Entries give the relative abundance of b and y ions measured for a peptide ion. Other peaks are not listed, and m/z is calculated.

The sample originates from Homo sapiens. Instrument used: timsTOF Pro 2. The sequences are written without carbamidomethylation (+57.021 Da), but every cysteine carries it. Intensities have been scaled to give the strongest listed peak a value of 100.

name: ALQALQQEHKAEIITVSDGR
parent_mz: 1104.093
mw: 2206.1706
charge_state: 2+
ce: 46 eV
ms2:
  232.140: 90  # y2+
  434.199: 81  # y4+
  634.315: 57  # y6+
  860.484: 26  # y8+
  1147.622: 100  # b10+
  1188.658: 57  # y11+
  1454.760: 48  # y13+
  1573.870: 90  # b14+

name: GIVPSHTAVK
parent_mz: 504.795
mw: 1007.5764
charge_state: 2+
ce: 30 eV
ms2:
  418.266: 59  # y4+
  555.325: 15  # y5+
  642.357: 26  # y6+
  692.373: 44  # b7+
  739.410: 100  # y7+
  838.478: 34  # y8+

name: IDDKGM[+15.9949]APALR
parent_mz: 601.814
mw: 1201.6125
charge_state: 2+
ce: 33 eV
ms2:
  288.203: 19  # y2+
  344.145: 40  # b3+
  456.293: 98  # y4+
  527.330: 100  # y5+
  674.365: 19  # y6+
  676.297: 35  # b6+
  731.387: 78  # y7+
  747.334: 75  # b7+
  844.387: 68  # b8+
  859.482: 16  # y8+
  974.509: 81  # y9+